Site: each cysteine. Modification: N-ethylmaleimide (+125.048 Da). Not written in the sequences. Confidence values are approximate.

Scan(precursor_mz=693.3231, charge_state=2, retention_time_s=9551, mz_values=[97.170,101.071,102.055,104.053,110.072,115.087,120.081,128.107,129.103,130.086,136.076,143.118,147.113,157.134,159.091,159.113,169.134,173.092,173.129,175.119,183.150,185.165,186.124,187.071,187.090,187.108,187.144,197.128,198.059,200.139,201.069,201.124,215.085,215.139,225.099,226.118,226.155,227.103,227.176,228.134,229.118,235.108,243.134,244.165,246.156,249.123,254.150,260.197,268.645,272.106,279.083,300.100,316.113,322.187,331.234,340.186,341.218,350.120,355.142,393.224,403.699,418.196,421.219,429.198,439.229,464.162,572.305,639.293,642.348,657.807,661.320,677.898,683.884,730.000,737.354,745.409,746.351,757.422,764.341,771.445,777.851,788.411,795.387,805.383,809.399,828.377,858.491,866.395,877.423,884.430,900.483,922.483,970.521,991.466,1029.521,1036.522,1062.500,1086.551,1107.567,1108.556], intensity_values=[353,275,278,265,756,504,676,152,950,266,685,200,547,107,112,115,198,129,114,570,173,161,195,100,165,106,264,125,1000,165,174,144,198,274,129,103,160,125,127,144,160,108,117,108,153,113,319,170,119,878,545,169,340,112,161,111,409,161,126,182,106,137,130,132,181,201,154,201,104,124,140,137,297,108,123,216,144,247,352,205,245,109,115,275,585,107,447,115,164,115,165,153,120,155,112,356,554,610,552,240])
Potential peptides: {"ACGEECVIAIK": "highly likely"}
Modifications: only the fixed ones | Molecular formula: C59H96N14O20S2 | Error: -3.6 ppm | Share of listed intensity explained: 19% | Backbone bonds with an ion: 8 of 10 | Measured neutral mass: 1384.632 Da | Order not shown by the fragments: C6-I8
Fragment assignments: 147.113 is y1; 260.197 is y2; 331.234 is y3; 771.445 is y6; 900.483 is y7; 1029.521 is y8; 1086.551 is y9; 657.807 is y10^2+; 300.100 is b2; 129.103 is y1-H2O; 130.086 is y1-NH3; 272.106 is a2; 102.055 is imm(E)

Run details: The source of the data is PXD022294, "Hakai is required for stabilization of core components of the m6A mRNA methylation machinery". The sample comes from Drosophila melanogaster. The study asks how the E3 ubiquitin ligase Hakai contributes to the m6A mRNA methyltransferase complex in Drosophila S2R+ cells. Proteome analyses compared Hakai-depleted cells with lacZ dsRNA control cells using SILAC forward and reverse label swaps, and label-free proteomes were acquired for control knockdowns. Experimental condition: strain: S2R+; material: cells; genotype: control knockdown (lacZ dsRNA). Enzymatic digestion was performed using trypsin. Note that the data were acquired on Q Exactive Plus with HCD fragmentation.